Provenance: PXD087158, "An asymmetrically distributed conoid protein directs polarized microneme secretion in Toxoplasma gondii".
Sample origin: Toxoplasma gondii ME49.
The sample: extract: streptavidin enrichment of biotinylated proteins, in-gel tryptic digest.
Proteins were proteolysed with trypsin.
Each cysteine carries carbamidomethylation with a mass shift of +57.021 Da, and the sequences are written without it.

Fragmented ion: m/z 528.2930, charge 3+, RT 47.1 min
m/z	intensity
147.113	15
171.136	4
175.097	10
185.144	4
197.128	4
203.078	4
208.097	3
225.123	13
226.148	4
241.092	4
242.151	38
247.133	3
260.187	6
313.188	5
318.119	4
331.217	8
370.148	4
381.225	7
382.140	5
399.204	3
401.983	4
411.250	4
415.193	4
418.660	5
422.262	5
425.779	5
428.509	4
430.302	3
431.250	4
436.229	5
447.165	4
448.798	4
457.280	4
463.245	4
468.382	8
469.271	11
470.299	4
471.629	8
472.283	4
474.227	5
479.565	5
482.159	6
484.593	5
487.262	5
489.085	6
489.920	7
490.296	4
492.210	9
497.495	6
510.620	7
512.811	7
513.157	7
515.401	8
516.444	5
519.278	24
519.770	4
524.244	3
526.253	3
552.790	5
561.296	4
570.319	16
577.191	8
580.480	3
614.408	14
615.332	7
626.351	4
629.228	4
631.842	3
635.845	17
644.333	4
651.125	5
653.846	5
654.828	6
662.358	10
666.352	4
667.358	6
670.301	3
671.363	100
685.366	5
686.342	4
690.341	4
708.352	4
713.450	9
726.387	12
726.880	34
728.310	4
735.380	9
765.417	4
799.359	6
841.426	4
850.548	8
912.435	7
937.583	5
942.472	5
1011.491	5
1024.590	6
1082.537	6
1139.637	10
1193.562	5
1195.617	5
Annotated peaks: y1 +K 147.113 | y4 +VAL 430.302 | y8 850.548 | y8++ 425.779 | y9 +S 937.583 | y10++ +S 512.811 | y11 +D 1139.637 | y11++ 570.319 | y12++ +M 635.845 | y13++ +A 671.363 | b2 +LQ 242.151 | b3 +A 313.188 | y13-H2O++ 662.358 | y14-H2O++ 726.387 | y14-NH3++ 726.880 | b2-NH3 225.123
Sequence: LQAMDSSHVALVALK
Confidence: confident
Competing matches: n/a
Modifications: none; Calculated mass: 1581.8549 Da; Cleavages seen: 8 of 14; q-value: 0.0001; Source protein: DNA sliding clamp PCNA (PCNA1, A0A125YTT1); Protein's organism: Toxoplasma gondii; Measured neutral mass: 1581.857 Da; Residues the ladder does not order: L1-Q2, H8-L11, V12-L14